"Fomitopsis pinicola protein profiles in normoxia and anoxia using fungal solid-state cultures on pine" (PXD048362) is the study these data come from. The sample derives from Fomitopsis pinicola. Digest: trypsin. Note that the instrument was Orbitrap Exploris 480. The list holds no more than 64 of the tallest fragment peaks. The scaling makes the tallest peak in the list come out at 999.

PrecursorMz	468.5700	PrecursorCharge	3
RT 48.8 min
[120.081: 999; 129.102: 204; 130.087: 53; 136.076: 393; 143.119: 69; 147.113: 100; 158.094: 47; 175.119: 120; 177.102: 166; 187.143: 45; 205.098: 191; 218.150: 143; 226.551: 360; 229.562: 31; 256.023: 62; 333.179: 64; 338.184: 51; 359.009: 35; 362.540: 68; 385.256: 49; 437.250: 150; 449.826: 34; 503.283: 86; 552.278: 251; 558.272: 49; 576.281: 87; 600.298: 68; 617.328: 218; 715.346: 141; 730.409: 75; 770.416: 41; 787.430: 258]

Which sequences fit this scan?
GFKDQIYDVYR (confidence 0.99)

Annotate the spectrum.
y1 175.119 | y2 338.184 | y3 437.250 | y4 552.278 | y5 715.346 | y9(2+) 600.298 | b2 205.098 | b5 576.281 | y1-NH3 158.094 | b5-H2O 558.272 | a2 177.102 | immonium F 120.081 | immonium Y 136.076
Probable co-eluting peptide: FGLNGLDAK (2+, m/z 467.75): y1 147.113 | y2 218.150 | y3 333.179 | y5 503.283 | y6 617.328 | y7 730.409 | y8 787.430